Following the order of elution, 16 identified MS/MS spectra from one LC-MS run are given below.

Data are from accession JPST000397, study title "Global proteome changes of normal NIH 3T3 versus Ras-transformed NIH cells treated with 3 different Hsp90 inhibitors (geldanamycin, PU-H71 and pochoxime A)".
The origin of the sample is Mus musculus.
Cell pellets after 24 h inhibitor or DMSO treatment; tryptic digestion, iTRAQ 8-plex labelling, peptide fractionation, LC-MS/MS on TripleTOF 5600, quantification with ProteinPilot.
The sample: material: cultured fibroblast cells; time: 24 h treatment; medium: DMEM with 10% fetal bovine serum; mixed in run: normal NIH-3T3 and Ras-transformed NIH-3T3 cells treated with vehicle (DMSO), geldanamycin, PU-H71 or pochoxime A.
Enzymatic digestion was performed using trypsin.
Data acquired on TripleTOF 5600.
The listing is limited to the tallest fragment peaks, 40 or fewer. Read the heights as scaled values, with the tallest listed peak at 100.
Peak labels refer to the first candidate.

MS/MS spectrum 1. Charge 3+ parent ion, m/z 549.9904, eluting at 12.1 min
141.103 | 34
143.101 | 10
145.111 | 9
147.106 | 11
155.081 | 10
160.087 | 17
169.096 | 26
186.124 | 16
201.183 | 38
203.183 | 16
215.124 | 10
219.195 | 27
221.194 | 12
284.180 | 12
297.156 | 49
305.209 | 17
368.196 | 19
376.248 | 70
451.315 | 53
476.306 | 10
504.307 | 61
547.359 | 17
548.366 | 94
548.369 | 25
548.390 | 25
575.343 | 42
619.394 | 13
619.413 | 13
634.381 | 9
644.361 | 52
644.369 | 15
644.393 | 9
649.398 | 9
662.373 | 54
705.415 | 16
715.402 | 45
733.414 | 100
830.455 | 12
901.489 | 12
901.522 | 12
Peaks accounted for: 451.315 [y1]; 548.369 [y2]; 619.413 [y3]; 376.248 [b1]; 504.307 [b2]; 575.343 [b3]; 662.373 [b4]; 733.414 [b5]; 830.455 [b6]; 901.489 [b7]; 644.369 [b4-18]; 715.402 [b5-18]; 476.306 [a2]; 634.381 [a4]; 705.415 [a5]; 141.103 [int. AP-28]; 169.096 [int. AP]; 297.156 [int. PAQ]; 305.209 [cleaved tag]
ID: [+304.2054]-AQASAPAQAPK[+304.2054], very strong, 99%
Order not fixed by the main ion series: none

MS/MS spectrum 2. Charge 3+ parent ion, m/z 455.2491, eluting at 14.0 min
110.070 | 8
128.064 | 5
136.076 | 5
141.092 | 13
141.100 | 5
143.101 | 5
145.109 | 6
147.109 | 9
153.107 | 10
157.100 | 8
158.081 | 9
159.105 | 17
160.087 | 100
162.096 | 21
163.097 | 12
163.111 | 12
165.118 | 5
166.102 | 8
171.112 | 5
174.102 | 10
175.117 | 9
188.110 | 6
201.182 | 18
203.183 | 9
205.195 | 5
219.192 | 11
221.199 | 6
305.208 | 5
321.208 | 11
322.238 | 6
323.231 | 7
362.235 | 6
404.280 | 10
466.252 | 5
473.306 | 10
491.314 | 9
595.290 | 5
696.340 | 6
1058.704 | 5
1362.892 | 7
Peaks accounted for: 175.117 [y1]; 404.280 [b1]; 491.314 [b2]; 466.252 [y4-64]; 595.290 [y5-64]; 696.340 [y6-64]; 473.306 [b2-18]; 110.070 [imm. H]
ID: [+304.2054]-VSITEAM[+15.9949]HR, strong, 90%
Order not fixed by the main ion series: I3-H8

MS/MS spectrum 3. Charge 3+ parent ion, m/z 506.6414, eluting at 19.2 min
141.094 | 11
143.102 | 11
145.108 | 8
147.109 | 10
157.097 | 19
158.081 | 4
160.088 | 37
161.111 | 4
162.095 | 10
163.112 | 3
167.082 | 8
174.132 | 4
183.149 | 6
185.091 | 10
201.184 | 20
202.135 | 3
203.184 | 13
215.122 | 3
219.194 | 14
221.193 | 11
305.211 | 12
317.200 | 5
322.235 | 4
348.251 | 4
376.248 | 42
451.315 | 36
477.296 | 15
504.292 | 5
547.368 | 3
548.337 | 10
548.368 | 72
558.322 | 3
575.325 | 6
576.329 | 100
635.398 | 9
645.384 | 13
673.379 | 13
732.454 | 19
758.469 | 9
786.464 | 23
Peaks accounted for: 451.315 [y1]; 548.368 [y2]; 635.398 [y3]; 732.454 [y4]; 376.248 [b1]; 576.329 [b3]; 673.379 [b4]; 786.464 [b5]; 558.322 [b3-18]; 348.251 [a1]; 477.296 [a2]; 548.337 [a3]; 645.384 [a4]; 758.469 [a5]; 157.097 [int. PS-28]; 167.082 [int. PS-18]; 185.091 [int. PS]; 305.211 [cleaved tag]
ID: [+304.2054]-AEAPLPSPK[+304.2054], very strong, 99%
Order not fixed by the main ion series: E2-A3

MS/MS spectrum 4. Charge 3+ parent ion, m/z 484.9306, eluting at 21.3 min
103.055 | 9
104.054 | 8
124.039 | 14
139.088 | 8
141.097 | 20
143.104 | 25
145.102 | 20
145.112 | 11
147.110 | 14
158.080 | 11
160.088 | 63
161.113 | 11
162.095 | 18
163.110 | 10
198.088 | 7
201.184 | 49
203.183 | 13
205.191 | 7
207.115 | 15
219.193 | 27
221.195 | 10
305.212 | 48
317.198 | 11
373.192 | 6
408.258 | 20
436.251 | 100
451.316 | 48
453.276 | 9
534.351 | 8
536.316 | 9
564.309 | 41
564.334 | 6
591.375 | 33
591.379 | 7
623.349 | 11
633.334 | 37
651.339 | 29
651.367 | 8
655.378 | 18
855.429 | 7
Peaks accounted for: 451.316 [y1]; 655.378 [y3]; 436.251 [b1]; 564.309 [b2]; 651.339 [b3]; 855.429 [b5]; 534.351 [y2-64]; 591.375 [y3-64]; 633.334 [b3-18]; 408.258 [a1]; 536.316 [a2]; 623.349 [a3]; 104.054 [imm. M]; 305.212 [cleaved tag]
ID: [+304.2054]-MQSFGM[+15.9949]K[+304.2054], very strong, 99%
Order not fixed by the main ion series: none

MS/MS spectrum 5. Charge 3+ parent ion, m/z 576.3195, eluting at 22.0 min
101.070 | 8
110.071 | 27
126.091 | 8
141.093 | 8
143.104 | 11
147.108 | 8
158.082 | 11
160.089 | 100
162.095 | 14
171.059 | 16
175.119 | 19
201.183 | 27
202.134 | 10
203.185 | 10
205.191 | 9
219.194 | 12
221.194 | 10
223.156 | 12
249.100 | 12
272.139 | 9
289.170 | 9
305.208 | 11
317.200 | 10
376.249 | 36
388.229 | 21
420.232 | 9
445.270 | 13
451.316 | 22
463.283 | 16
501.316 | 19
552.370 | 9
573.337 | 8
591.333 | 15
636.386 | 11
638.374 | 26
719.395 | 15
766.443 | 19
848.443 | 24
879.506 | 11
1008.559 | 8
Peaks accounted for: 175.119 [y1]; 388.229 [y3]; 501.316 [y4]; 638.374 [y5]; 766.443 [y6]; 879.506 [y7]; 1008.559 [y8]; 376.249 [b1]; 463.283 [b2]; 591.333 [b3]; 719.395 [b4]; 848.443 [b5]; 272.139 [y2-17]; 445.270 [b2-18]; 573.337 [b3-18]; 101.070 [imm. Q]; 110.071 [imm. H]
ID: [+304.2054]-ASQQEIQHIVNR, very strong, 99%
Order not fixed by the main ion series: V10-N11

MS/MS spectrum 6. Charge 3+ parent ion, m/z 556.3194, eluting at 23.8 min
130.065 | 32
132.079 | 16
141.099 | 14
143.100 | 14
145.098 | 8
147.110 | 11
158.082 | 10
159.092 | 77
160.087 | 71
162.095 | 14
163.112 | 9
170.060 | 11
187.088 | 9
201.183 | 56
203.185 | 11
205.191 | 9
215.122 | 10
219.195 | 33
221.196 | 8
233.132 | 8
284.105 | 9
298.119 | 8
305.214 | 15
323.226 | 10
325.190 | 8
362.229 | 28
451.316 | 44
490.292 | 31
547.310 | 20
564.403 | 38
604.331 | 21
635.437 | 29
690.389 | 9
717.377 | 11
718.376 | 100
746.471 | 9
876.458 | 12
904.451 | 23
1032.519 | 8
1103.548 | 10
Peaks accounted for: 451.316 [y1]; 564.403 [y2]; 635.437 [y3]; 362.229 [b1]; 490.292 [b2]; 547.310 [b3]; 604.331 [b4]; 718.376 [b5]; 904.451 [b6]; 1032.519 [b7]; 1103.548 [b8]; 746.471 [y4-17]; 876.458 [a6]; 159.092 [imm. W]; 305.214 [cleaved tag]
ID: [+304.2054]-GQGGNWQALK[+304.2054], very strong, 99%
Order not fixed by the main ion series: none

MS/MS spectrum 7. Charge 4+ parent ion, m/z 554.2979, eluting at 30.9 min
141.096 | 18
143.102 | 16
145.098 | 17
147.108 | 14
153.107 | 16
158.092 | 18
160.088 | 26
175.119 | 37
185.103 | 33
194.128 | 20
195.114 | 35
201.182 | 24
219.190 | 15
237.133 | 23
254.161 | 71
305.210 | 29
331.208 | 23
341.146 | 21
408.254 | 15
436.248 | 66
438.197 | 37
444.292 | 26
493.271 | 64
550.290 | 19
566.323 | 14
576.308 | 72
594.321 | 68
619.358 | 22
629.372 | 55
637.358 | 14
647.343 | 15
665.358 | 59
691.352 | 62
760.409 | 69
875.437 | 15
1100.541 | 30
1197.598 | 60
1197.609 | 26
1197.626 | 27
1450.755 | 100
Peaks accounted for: 175.119 [y1]; 331.208 [y3]; 444.292 [y4]; 629.372 [y6]; 760.409 [y7]; 875.437 [y8]; 1100.541 [y10]; 1197.609 [y11]; 1450.755 [y13]; 436.248 [b1]; 493.271 [b2]; 594.321 [b3]; 665.358 [b4]; 158.092 [y1-17]; 576.308 [b3-18]; 647.343 [b4-18]; 408.254 [a1]; 566.323 [a3]; 195.114 [int. PP]; 254.161 [int. PR]; 341.146 [int. PQD]; 438.197 [int. PPQD]; 691.352 [int. PRPPQD]; 305.210 [cleaved tag]
ID: [+304.2054]-MGTAVPRPPQDMGQLGVR, very strong, 99%
Order not fixed by the main ion series: P6-R7, P9-Q10, G13-Q14, G16-V17

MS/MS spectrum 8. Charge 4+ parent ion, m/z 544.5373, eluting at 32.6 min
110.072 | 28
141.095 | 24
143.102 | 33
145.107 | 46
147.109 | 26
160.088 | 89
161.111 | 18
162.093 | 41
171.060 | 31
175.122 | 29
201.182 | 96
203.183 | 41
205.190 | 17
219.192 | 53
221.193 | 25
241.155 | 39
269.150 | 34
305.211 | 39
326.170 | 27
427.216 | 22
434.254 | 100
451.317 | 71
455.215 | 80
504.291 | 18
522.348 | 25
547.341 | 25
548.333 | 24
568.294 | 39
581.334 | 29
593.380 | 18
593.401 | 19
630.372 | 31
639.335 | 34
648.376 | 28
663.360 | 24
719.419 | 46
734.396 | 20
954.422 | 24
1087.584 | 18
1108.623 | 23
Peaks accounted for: 451.317 [y1]; 504.291 [y6^2]; 1108.623 [y7]; 434.254 [b1]; 305.211 [cleaved tag]
ID: [+304.2054]-EFEEDLTGIDDRK[+304.2054], very strong, 98%
Order not fixed by the main ion series: F2-L6, G8-R12

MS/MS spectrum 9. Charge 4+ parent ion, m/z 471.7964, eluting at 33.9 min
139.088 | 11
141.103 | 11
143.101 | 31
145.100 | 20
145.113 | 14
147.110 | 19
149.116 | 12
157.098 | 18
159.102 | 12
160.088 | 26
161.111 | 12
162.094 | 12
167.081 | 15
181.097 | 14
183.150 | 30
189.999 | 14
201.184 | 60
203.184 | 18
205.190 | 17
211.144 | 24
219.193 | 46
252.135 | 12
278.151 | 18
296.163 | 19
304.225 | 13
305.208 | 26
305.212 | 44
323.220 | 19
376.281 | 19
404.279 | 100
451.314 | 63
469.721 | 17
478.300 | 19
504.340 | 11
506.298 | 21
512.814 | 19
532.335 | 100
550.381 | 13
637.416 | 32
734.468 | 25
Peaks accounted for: 451.314 [y1]; 550.381 [y2]; 637.416 [y3]; 734.468 [y4]; 404.279 [b1]; 532.335 [b2]; 376.281 [a1]; 504.340 [a2]; 305.212 [cleaved tag]
ID: [+304.2054]-VQPPTPLLPSVK[+304.2054], very strong, 99%
Order not fixed by the main ion series: P3-L8

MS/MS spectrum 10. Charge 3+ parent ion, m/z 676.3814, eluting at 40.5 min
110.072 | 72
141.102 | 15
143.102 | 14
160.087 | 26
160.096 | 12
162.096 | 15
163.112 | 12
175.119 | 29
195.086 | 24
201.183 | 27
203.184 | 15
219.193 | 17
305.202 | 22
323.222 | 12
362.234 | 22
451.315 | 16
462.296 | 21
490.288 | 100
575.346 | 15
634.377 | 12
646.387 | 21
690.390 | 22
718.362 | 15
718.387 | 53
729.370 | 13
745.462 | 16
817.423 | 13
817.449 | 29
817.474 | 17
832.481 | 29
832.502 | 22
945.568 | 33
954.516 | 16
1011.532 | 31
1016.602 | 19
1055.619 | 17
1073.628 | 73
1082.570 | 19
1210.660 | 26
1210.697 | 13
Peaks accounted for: 175.119 [y1]; 575.346 [y5]; 646.387 [y6]; 745.462 [y7]; 832.481 [y8]; 945.568 [y9]; 1016.602 [y10]; 1073.628 [y11]; 1210.697 [y12]; 362.234 [b1]; 490.288 [b2]; 718.387 [b4]; 817.449 [b5]; 954.516 [b6]; 1011.532 [b7]; 1082.570 [b8]; 1055.619 [y11-18]; 462.296 [a2]; 690.390 [a4]; 195.086 [int. HG]; 110.072 [imm. H]
ID: [+304.2054]-GQPMVHGALSVALSSIR, very strong, 99%
Order not fixed by the main ion series: P3-M4, L13-I16

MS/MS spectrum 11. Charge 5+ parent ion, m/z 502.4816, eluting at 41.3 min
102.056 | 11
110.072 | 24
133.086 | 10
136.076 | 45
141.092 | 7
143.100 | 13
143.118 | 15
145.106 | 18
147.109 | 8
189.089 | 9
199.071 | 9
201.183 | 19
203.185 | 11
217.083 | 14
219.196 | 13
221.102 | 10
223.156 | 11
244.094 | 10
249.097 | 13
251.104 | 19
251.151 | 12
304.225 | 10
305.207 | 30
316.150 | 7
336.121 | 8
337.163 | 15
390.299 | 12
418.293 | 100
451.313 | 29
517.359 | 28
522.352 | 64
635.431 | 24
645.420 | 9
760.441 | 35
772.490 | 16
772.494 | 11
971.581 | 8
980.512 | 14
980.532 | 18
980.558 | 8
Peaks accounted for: 451.313 [y1]; 522.352 [y2]; 635.431 [y3]; 772.494 [y4]; 971.581 [y6]; 418.293 [b1]; 517.359 [b2]; 645.420 [b3]; 760.441 [b4]; 980.532 [b6]; 390.299 [a1]; 316.150 [int. SEV]; 110.072 [imm. H]; 136.076 [imm. Y]; 305.207 [cleaved tag]
ID: [+304.2054]-LVQDYGLESEVAQHLAK[+304.2054], very strong, 99%
Order not fixed by the main ion series: Y5-G6, L7-V11, A12-Q13

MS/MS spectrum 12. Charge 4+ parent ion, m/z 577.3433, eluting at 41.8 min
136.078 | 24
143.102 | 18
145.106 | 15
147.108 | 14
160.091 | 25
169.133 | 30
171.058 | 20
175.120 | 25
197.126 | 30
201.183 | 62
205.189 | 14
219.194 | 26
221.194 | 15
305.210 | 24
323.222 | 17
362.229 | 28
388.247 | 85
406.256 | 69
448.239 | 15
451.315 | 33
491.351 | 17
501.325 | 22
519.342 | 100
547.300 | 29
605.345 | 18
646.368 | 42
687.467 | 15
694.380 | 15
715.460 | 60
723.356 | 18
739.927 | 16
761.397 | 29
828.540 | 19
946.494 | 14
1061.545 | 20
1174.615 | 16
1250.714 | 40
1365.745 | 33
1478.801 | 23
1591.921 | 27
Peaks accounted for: 175.120 [y1]; 448.239 [y4]; 547.300 [y5]; 646.368 [y6]; 761.397 [y7]; 1250.714 [y9]; 1365.745 [y10]; 1478.801 [y11]; 739.927 [y11^2]; 1591.921 [y12]; 406.256 [b1]; 519.342 [b2]; 715.460 [b4]; 828.540 [b5]; 501.325 [b2-18]; 491.351 [a2]; 687.467 [a4]; 169.133 [int. PV-28]; 197.126 [int. PV]; 305.210 [cleaved tag]
ID: [+304.2054]-TIPVILDGK[+304.2054]DVVAMAR, very strong, 99%
Order not fixed by the main ion series: P3-V4, G8-K9, A13-A15

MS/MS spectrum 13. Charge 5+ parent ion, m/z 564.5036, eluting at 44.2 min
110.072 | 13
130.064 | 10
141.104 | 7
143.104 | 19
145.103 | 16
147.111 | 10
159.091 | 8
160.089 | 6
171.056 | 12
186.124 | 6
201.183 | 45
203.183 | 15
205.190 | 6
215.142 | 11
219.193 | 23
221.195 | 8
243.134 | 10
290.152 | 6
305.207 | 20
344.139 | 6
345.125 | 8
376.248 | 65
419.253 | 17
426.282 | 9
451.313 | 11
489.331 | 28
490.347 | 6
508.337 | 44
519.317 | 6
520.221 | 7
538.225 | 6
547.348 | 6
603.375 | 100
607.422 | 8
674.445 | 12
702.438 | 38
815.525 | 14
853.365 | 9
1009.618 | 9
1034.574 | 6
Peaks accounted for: 451.313 [y1]; 508.337 [y2]; 376.248 [b1]; 489.331 [b2]; 603.375 [b3]; 702.438 [b4]; 815.525 [b5]; 674.445 [a4]; 243.134 [int. LE]; 538.225 [int. PDTHS]; 110.072 [imm. H]; 159.091 [imm. W]
ID: [+304.2054]-AINVLLEGNPDTHSWEMVGK[+304.2054], strong, 90%
Order not fixed by the main ion series: L6-V18

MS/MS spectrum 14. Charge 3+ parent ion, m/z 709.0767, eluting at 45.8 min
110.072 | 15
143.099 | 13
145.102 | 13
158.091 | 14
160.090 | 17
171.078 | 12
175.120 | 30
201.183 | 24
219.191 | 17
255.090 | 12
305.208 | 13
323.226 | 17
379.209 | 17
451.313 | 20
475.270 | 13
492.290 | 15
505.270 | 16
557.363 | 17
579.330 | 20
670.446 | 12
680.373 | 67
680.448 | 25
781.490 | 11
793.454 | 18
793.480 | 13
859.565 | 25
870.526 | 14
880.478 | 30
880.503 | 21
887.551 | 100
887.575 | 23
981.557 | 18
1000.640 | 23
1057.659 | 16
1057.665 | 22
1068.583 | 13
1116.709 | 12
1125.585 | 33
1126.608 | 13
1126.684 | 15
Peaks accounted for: 175.120 [y1]; 379.209 [y3]; 492.290 [y4]; 579.330 [y5]; 680.373 [y6]; 793.454 [y7]; 880.478 [y8]; 1068.583 [y10]; 1125.585 [y11]; 887.551 [b5]; 1000.640 [b6]; 1057.665 [b7]; 158.091 [y1-17]; 475.270 [y4-17]; 557.363 [b2-17]; 670.446 [b3-17]; 870.526 [b5-17]; 1126.684 [b8-18]; 859.565 [a5]
ID: [+304.2054]-RLIAELGSTSITSLGFR, very strong, 99%
Order not fixed by the main ion series: R1-E5, S8-T9, G15-F16

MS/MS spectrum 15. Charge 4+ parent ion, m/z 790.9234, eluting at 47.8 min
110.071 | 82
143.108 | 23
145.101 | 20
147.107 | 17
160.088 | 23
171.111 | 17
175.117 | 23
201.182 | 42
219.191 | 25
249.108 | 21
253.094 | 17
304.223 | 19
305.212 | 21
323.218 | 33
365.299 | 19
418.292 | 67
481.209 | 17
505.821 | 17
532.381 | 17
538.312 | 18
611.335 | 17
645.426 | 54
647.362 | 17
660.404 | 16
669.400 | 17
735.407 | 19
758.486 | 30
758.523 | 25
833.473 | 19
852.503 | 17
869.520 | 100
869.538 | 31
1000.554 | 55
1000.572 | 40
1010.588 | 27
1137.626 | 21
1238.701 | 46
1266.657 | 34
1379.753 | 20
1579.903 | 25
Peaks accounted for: 175.117 [y1]; 869.520 [y8]; 1000.554 [y9]; 1137.626 [y10]; 1266.657 [y11]; 1379.753 [y12]; 418.292 [b1]; 645.426 [b3]; 1010.588 [b6]; 1238.701 [b8]; 669.400 [b9^2]; 852.503 [y8-17]; 611.335 [b8-17^2]; 171.111 [int. GL]; 253.094 [int. HD]; 110.071 [imm. H]; 305.212 [cleaved tag]
ID: [+304.2054]-LLNLHDLDVSDNQLEHMPSVIQGLR, strong, 90%
Order not fixed by the main ion series: L2-N3, L4-D6, L7-D8, S10-Q13, P18-L24

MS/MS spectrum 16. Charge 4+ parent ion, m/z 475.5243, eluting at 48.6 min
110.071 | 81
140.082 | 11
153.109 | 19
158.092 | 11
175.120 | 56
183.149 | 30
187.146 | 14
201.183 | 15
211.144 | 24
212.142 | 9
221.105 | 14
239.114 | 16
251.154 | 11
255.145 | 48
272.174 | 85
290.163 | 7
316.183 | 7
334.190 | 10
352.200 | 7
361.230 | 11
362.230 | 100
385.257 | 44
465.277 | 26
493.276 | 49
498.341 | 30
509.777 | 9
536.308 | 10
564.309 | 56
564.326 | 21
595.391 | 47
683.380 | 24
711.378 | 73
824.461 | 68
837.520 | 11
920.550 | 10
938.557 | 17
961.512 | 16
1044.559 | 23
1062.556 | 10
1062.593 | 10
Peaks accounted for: 175.120 [y1]; 272.174 [y2]; 385.257 [y3]; 498.341 [y4]; 595.391 [y5]; 837.520 [y7]; 938.557 [y8]; 362.230 [b1]; 493.276 [b2]; 564.309 [b3]; 711.378 [b4]; 824.461 [b5]; 961.512 [b6]; 1062.556 [b7]; 158.092 [y1-17]; 255.145 [y2-17]; 920.550 [y8-18]; 1044.559 [b7-18]; 465.277 [a2]; 536.308 [a3]; 683.380 [a4]; 183.149 [int. PL-28]; 211.144 [int. PL]; 239.114 [int. HT]; 352.200 [int. LHT]; 110.071 [imm. H]
ID: [+304.2054]-GMAFLHTLEPLIPR, very strong, 99%
Order not fixed by the main ion series: L8-E9